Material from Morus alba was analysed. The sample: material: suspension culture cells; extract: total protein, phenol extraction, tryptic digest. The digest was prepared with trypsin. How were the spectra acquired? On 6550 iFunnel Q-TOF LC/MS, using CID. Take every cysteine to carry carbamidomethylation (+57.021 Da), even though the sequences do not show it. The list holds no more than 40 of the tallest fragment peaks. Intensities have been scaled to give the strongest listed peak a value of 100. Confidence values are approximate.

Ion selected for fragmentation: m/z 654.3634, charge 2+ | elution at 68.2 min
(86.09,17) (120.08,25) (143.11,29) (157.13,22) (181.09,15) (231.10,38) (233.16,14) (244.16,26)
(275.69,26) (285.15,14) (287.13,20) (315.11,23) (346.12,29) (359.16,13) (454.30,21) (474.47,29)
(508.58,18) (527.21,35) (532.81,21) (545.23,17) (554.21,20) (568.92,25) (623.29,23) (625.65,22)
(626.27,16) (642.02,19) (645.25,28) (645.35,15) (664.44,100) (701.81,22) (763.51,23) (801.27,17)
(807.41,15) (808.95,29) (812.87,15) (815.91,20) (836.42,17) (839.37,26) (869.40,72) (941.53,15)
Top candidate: GATEDAVPIPLPK 0.90
Explained intensity: 30%
Observed mass: 1306.712 Da
Interpreted peaks:
244.16	y2
346.12	internal TED
359.16	b4
454.30	y4
527.21	b6-H2O
626.27	b7-H2O
645.35	parent-H2O++
664.44	y6
763.51	y7
836.42	b9-H2O